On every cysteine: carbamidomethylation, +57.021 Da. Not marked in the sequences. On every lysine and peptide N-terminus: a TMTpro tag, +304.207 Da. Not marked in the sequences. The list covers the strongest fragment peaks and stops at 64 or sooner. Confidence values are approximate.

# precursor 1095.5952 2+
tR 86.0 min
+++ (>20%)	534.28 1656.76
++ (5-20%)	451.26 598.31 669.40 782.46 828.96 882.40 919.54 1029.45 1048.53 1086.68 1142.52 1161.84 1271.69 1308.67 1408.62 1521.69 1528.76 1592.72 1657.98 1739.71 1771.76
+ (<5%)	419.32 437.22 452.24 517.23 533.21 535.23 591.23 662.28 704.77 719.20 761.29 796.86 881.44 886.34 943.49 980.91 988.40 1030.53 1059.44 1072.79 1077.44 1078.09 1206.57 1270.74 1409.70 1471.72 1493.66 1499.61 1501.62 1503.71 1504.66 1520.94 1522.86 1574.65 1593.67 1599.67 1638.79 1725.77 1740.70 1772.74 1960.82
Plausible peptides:
#1 NN[+0.9840]GAGYFLEHLAFK - almost certain
PTMs: deamidation on N2
Calculated mass: 2189.1766 Da
Matched intensity: 84%
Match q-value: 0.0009
Protein's organism: Homo sapiens
Order not fixed by the main ion series: none
Peak labels: 1656.76 -> y12, 534.28 -> b2, 669.40 -> y3, 1271.69 -> b9, 1521.69 -> b11, 1592.72 -> b12, 919.54 -> y5, 451.26 -> y1, 1086.68 -> precursor-H2O^2, 1408.62 -> b10, 598.31 -> y2, 1739.71 -> b13, 782.46 -> y4, 1771.76 -> y13, 1308.67 -> y8, 1048.53 -> y6, 828.96 -> y12^2, 882.40 -> b6, 1528.76 -> y10, 1142.52 -> b8, 1029.45 -> b7, 419.32 -> b1, 517.23 -> b2-NH3, 886.34 -> y13^2, 796.86 -> b12^2, 662.28 -> b4, 1522.86 -> b11 13C, 1593.67 -> b12 13C, 1638.79 -> y12-H2O, 1471.72 -> y9, 1740.70 -> b13 13C, 719.20 -> b5, 1409.70 -> b10 13C, 535.23 -> b2 13C, 452.24 -> y1 13C, 704.77 -> b10^2, 1574.65 -> b12-H2O, 1503.71 -> b11-H2O, 1772.74 -> y13 13C, 591.23 -> b3

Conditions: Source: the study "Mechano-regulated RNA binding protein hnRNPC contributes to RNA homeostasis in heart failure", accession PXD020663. The sample is from Homo sapiens. Digestion protease: trypsin. Instrument = Orbitrap Fusion Lumos; fragmentation = CID. Fragment masses are of low resolution, good to about 0.5 m/z.